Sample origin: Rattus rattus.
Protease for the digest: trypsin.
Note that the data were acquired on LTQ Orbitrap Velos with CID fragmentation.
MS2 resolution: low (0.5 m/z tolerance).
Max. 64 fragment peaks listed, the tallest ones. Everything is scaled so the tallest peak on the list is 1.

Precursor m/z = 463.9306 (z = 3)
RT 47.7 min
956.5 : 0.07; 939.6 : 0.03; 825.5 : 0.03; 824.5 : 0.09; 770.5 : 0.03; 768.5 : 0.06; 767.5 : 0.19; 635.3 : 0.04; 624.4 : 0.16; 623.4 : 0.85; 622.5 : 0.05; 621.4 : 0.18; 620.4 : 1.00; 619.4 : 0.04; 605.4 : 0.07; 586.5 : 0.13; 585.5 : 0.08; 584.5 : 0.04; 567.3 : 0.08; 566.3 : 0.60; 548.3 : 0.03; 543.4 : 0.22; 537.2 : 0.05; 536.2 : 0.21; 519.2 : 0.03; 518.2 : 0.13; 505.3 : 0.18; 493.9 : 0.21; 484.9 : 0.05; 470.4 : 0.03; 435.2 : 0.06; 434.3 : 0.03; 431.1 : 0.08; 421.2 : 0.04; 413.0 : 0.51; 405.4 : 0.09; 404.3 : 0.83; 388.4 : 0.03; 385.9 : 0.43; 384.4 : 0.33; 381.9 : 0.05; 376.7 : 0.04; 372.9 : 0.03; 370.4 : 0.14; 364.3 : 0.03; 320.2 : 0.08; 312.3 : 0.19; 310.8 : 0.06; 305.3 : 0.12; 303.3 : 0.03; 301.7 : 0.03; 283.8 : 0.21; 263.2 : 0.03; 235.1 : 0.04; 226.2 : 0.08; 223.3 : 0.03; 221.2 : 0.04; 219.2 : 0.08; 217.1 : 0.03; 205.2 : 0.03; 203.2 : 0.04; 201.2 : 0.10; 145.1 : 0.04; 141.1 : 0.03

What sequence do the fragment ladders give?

Precursor (3+) at m/z 463.9306: neutral mass 1388.770 Da.

Start at 19.018 (water plus a proton) and follow the y series from the C-terminus:
y2 566.3: +547.3 = a gap that could be D + K(+304.21)
y3 623.4: +57.1 = G
y4 770.5: +147.1 = F
Whole peptide (MH+) minus the last y ion: 619.3 = a gap that could be E + W, after taking off the terminal +304.21

b series (read from the N-terminus; start 1.007, a proton):
b1 404.3: +403.3 = V with the terminal +304.21
b2 505.3: +101.0 = T
b3 620.4: +115.1 = D
b4 767.5: +147.1 = F
b5 824.5: +57.0 = G
b6 939.6: +115.1 = D
From the end of the b ladder to the whole peptide (MH+, less water): 432.2 = K(+304.21)

The spectrum matches (+304.21)-VTDFGDK(+304.21), whose calculated mass is 1388.776 Da.

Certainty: 0.99
Peak identities: 226.2 y1++, 566.3 y2+, 283.8 y2++, 623.4 y3+, 312.3 y3++, 770.5 y4+, 385.9 y4++, 493.9 y6++, 404.3 b1+, 505.3 b2+, 620.4 b3+, 767.5 b4+, 384.4 b4++, 824.5 b5+, 413.0 b5++, 939.6 b6+, 470.4 b6++, 548.3 y2-H2O+, 605.4 y3-H2O+, 405.4 b1+ M+1, 567.3 y2+ M+1, 621.4 b3+ M+1, 624.4 y3+ M+1, 768.5 b4+ M+1, 825.5 b5+ M+1